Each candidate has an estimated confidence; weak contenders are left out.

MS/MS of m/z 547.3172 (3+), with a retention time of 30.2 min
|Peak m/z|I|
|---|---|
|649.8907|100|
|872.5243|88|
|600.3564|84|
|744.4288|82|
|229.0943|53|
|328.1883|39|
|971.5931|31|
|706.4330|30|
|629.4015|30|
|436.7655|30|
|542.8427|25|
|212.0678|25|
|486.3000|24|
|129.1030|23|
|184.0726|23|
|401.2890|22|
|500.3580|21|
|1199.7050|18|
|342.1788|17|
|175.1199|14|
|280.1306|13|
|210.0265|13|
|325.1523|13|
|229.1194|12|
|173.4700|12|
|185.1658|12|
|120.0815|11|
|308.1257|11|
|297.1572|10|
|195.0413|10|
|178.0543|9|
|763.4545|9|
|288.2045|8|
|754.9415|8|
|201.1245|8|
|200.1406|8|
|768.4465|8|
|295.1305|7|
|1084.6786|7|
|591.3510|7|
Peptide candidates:
#1 NNIVDLVKDEVIIR | firm
Modified residues: none | Error: -0.4 ppm | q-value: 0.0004 | Source protein: DNA-directed RNA polymerase subunit beta' (rpoC, Q1Q127) | Organism: Kuenenia stuttgartiensis | Precursor neutral mass: 1638.930 Da
Fragment annotation:
175.1199 → y1
201.1245 → int DL-CO
212.0678 → b2-NH3
229.0943 → b2
229.1194 → int DL
288.2045 → y2
325.1523 → b3-NH3
328.1883 → int IVD
342.1788 → b3
401.2890 → y3
436.7655 → y7++
486.3000 → y8++
500.3580 → y4
542.8427 → y9++
591.3510 → y10-H2O++
600.3564 → y10++
629.4015 → y5
649.8907 → y11++
706.4330 → y12++
744.4288 → y6
754.9415 → y13-NH3++
763.4545 → y13++
872.5243 → y7
971.5931 → y8
1084.6786 → y9
1199.7050 → y10

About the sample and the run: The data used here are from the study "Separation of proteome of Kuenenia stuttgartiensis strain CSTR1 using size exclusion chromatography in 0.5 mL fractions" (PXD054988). This one is from Candidatus Kuenenia stuttgartensis. The sample: run type: fraction series; strain: CSTR1; material: cell extract; extract: size exclusion fraction F4 (0.5 mL); fraction: F4. Protease for the digest: trypsin. Measured on Orbitrap Fusion (HCD).